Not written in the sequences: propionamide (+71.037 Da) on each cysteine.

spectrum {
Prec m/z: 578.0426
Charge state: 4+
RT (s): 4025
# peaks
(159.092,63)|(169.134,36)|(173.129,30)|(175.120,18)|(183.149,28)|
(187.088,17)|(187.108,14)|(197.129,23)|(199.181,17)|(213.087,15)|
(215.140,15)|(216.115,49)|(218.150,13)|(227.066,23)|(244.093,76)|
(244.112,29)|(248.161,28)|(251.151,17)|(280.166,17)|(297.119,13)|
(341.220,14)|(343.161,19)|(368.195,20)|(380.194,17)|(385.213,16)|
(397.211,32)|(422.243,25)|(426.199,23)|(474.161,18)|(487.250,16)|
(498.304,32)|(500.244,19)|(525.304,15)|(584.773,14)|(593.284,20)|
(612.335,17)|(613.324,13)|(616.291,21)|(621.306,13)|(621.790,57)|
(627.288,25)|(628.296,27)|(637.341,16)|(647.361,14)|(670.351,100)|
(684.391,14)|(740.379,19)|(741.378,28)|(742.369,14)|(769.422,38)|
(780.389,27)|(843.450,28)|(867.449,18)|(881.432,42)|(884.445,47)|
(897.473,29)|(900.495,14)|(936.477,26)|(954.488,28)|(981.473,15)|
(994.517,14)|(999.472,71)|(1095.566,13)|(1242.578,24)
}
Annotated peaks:
- 248.161: y2
- 498.304: y4
- 613.324: y5
- 670.351: y6
- 769.422: y7
- 385.213: y7++
- 884.445: y8
- 999.472: y9
- 500.244: y9++
- 593.284: y10++
- 1242.578: y11
- 621.790: y11++
- 244.093: b2
- 343.161: b3
- 867.449: b8
- 954.488: b9
- 981.473: y9-H2O
- 584.773: y10-NH3++
- 227.066: b2-NH3
- 936.477: b9-H2O
- 197.129: int. LT-H2O
- 215.140: int. LT
- 251.151: int. HL
- 397.211: int. PIAD
- 474.161: int. GWN[+0.9840]D
- 159.092: imm. W
Putative peptide: DQVKPIADSLGWN[+0.9840]DVGDHLTK
Reliability: 99%
PTMs: deamidation on N13 | Molecular formula: C101H157N27O35 | Calculated mass: 2308.1335 Da | Error: +3.4 ppm | Matched intensity: 52% | Species: Bos taurus | Order not shown by the fragments: D1-Q2, K4-D8, H18-L19, T20-K21

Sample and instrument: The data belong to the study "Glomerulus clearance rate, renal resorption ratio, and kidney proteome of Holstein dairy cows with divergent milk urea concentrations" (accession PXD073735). Sample from Bos taurus. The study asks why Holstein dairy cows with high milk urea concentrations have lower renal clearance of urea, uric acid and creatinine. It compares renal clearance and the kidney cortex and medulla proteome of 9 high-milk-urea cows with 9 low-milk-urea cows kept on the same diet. The sample: strain: German Holstein; material: kidney cortex and medulla; medium: total mixed ration, 15% crude protein. The protein sample was treated with trypsin for digestion. Recorded on Q Exactive HF.